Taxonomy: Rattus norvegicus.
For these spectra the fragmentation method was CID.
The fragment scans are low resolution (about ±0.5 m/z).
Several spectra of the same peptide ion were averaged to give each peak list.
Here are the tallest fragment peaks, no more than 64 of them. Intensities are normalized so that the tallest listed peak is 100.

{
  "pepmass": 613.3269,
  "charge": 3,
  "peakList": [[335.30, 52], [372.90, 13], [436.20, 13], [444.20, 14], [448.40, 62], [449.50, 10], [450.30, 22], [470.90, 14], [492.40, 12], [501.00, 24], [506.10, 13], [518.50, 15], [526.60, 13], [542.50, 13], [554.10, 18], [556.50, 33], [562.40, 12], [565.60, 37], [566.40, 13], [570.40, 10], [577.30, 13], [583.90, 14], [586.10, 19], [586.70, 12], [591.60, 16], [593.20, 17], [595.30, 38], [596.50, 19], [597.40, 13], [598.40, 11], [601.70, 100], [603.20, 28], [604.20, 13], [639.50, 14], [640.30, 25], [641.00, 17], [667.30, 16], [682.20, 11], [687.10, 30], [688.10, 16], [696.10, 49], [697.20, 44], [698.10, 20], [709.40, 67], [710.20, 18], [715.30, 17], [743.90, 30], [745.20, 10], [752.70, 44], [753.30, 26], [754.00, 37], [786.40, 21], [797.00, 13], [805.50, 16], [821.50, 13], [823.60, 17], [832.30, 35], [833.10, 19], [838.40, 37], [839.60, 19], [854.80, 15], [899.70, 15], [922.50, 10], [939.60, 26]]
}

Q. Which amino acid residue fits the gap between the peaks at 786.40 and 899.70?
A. The residue matching the gap of 113.30 is leucine or isoleucine (L/I), residue mass 113.08.

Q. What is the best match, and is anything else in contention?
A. VKNM[Oxidation]IIALTENFLC[Carbamidomethyl]R 0.99

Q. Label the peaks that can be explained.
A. 335.30 = y2; 448.40 = y3; 595.30 = y4; 709.40 = y5; 838.40 = y6; 939.60 = y7; 562.40 = y9^2+; 786.40 = b7; 899.70 = b8; 450.30 = b8^2+; 501.00 = b9^2+; 565.60 = b10^2+; 696.10 = b12^2+; 752.70 = b13^2+; 832.30 = b14^2+; 577.30 = y4-18; 556.50 = b10-18^2+; 687.10 = b12-18^2+; 449.50 = y3 M+1; 839.60 = y6 M+1

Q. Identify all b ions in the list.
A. b7, b8, b9, b10, b12, b13 and b14.

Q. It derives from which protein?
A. UDP-glucuronosyltransferase 1A1 (Ugt1a1, Q64550), residues 212 to 226.

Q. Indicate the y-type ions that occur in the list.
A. y2, y3, y4, y5, y6, y7 and y9.